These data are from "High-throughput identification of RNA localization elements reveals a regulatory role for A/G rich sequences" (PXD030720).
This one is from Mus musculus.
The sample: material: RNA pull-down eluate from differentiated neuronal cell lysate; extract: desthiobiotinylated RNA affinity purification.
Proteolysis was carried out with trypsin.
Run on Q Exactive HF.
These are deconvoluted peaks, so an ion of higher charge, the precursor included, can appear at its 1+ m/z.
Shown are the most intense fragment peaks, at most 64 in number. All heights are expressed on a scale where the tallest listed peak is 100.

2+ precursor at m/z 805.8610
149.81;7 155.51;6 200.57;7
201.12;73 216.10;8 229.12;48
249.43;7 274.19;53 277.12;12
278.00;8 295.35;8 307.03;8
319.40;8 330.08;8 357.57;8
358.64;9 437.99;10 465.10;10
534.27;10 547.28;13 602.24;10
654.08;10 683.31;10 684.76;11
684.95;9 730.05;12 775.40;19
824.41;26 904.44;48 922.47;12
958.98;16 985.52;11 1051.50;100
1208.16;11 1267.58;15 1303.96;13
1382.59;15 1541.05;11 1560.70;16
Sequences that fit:
  DLDSEFEDLASDVR	very strong, 99%
Elemental formula: C67H103N17O29
Monoisotopic mass: 1609.7108 Da
Mass error: -2.1 ppm
Cleavages seen: 7 of 13
Organism: Mus musculus
Order not fixed by the main ion series: D1-L2, S4-E5, D8-L9, A10-D12, V13-R14
Fragment annotation:
  1051.50 y9
  201.12 a2
  274.19 y2
  904.44 y8
  229.12 b2
  775.40 y7
  1267.58 y11
  547.28 y5
  277.12 int EF